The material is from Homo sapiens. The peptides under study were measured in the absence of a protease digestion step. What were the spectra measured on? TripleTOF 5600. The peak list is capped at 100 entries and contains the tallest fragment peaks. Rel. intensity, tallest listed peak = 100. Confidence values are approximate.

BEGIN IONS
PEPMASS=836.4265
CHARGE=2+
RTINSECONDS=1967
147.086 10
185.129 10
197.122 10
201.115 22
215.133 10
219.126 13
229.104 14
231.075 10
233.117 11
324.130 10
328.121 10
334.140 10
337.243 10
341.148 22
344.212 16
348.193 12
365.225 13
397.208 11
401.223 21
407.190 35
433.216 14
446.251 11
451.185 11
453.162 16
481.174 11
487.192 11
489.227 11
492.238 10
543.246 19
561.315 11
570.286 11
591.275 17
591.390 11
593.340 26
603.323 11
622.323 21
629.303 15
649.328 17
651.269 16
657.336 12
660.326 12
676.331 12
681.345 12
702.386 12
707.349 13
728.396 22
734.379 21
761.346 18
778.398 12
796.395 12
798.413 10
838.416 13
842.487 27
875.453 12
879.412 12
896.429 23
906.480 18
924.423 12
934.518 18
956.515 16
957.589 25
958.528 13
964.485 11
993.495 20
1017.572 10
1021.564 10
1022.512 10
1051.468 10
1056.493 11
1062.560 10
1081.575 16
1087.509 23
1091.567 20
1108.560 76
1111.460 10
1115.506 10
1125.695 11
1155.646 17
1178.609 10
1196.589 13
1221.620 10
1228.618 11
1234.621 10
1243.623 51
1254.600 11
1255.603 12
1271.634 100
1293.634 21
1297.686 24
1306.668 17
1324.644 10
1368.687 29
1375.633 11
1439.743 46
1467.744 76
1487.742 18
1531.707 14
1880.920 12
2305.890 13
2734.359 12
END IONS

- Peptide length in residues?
  14 amino acid residues.

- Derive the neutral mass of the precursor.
  Taking the proton mass 1.00728 off the m/z and then multiplying by 2 gives 1670.838 Da.

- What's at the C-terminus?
  S, serine.

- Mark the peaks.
  1271.634 b10; 1108.560 b9; 1467.744 b12; 1243.623 a10; 1439.743 a12; 1368.687 b11; 734.379 b12++; 993.495 b8; 1091.567 b9-NH3; 934.518 y8; 1487.742 y12; 1306.668 y11-H2O; 591.275 b5; 1081.575 y9; 1196.589 y10; 348.193 b3; 1255.603 b10-NH3 M+1; 676.331 b11-NH3++; 1254.600 b10-NH3; 1324.644 y11; 1178.609 y10-H2O; 185.129 b2

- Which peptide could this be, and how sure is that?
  {"ALYQDFVRDYPVVS": "99%"}

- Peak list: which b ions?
  b2, b3, b5, b8, b9, b10, b11 and b12.